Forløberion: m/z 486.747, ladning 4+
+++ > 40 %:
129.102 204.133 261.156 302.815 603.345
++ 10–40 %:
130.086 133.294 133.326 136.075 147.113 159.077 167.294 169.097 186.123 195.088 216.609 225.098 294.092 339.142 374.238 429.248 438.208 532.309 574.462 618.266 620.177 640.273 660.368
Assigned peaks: y_1-H2O 129.102 | y_3 261.156 | y_2 204.133 | y_7 603.345 | y_1-NH3 130.086 | y_6 532.309 | y_1 147.113 | b_7 640.273 | b_4 339.142 | y_2-H2O 186.123 | b_5 438.208 | y_4 374.238 | int(GH) 195.088 | int(GT) 159.077 | int(SH) 225.098
Potential peptides: {"GGSHVDSIGHGTHVAGTIGGK": "90%"}
Mods: none
Molecular formula: C81H130N28O28
Monoisotopic mass: 1942.9609 Da
Matched intensity: 68%
Backbone bonds with an ion: 9 of 20
Protein match: Alkaline protease 1 (alp1, P28296)
Position in protein: 184-204
Cleavage: one end was not made by the enzyme
Residues whose order the peaks leave open: G1-H4, D6-S7, I8-V14, G16-T17

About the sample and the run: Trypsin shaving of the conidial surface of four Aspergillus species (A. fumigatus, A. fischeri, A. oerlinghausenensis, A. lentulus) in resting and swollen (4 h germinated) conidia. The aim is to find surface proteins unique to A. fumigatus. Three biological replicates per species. Recorded for this sample: material: conidial surface peptides (trypsin shaving); medium: potato dextrose agar. The enzyme used for digestion was trypsin. Acquired on Q Exactive HF.